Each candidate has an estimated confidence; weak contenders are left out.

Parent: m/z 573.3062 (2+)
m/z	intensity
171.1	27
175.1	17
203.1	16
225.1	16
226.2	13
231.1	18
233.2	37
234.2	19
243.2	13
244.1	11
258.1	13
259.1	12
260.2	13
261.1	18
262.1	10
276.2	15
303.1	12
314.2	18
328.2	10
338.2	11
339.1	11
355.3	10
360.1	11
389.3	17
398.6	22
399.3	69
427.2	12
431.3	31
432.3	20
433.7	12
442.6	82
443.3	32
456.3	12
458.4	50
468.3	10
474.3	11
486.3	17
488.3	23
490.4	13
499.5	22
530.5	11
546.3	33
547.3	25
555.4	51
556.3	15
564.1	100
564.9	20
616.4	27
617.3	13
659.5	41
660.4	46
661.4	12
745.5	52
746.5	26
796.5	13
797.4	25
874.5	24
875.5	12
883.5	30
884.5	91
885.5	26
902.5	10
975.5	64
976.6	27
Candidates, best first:
- AVTEEGAVIEK (99%)
Modifications: none | Molecular formula: C49H84N12O19 | Theoretical neutral mass: 1144.5976 Da | Precursor neutral mass: 1144.598 Da
Matched peaks:
171.1	27	b2
175.1	17	?
203.1	16	?
225.1	16	?
226.2	13	?
231.1	18	?
233.2	37	?
234.2	19	?
243.2	13	?
244.1	11	?
258.1	13	?
259.1	12	?
260.2	13	?
261.1	18	?
262.1	10	?
276.2	15	y2
303.1	12	?
314.2	18	?
328.2	10	?
338.2	11	?
339.1	11	?
355.3	10	?
360.1	11	?
389.3	17	y3
398.6	22	?
399.3	69	?
427.2	12	?
431.3	31	?
432.3	20	?
433.7	12	?
442.6	82	?
443.3	32	?
456.3	12	?
458.4	50	?
468.3	10	?
474.3	11	?
486.3	17	?
488.3	23	y4
490.4	13	?
499.5	22	?
530.5	11	?
546.3	33	?
547.3	25	?
555.4	51	?
556.3	15	?
564.1	100	precursor-H2O++
564.9	20	?
616.4	27	y6
617.3	13	y6 13C
659.5	41	?
660.4	46	?
661.4	12	?
745.5	52	y7
746.5	26	y7 13C
796.5	13	?
797.4	25	?
874.5	24	y8
875.5	12	y8 13C
883.5	30	?
884.5	91	?
885.5	26	?
902.5	10	?
975.5	64	y9
976.6	27	y9 13C

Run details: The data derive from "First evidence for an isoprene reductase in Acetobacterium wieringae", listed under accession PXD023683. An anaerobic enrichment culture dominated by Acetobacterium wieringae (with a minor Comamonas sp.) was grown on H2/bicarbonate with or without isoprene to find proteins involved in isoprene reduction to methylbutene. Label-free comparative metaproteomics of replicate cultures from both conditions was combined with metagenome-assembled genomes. Recorded for this sample: organism: enrichment culture (Acetobacterium wieringae and Comamonas sp.); material: cells; medium: H2/bicarbonate minimal medium; treatment: no isoprene; time: 10 days. Protease: trypsin. Fragmentation was carried out by HCD, with Orbitrap Fusion Lumos as the instrument. Low-resolution MS/MS; allow 0.5 m/z on fragment masses.